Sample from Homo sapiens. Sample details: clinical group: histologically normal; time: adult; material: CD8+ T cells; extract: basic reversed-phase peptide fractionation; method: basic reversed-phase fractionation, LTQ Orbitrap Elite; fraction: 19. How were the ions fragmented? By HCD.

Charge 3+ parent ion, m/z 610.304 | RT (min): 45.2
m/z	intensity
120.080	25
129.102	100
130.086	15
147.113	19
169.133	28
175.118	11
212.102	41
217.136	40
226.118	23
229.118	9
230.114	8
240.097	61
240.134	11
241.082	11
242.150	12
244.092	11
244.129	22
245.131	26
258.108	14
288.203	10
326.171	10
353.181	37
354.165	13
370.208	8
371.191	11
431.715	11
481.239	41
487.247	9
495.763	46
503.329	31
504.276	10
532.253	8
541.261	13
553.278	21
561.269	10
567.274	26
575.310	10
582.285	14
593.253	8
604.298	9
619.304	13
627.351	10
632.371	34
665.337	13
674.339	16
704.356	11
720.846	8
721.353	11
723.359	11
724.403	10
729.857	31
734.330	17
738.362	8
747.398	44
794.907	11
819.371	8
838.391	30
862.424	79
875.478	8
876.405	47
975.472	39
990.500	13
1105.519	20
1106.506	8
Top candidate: (-17.03)-QEIQELDKDDESLRK
ID confidence: 0.99
Modifications: cyclisation to pyroglutamate on the N-terminus
Calculated mass: 1827.8850 Da
Explained intensity: 43%
Species: Homo sapiens
Peaks accounted for:
- y1-H2O, 129.102
- y1-NH3, 130.086
- y1, 147.113
- b2, 241.082
- a3, 326.171
- internal-EIQ-H2O, 353.181
- b3, 354.165
- internal-EIQ, 371.191
- y7++, 431.715
- y8-NH3++, 487.247
- y8++, 495.763
- y4, 503.329
- y9++, 553.278
- b5-H2O, 593.253
- precursor-H2O+++, 604.298
- y5, 632.371
- y11-H2O++, 665.337
- y11++, 674.339
- y12-NH3++, 729.857
- y6, 747.398
- y13++, 794.907
- y7, 862.424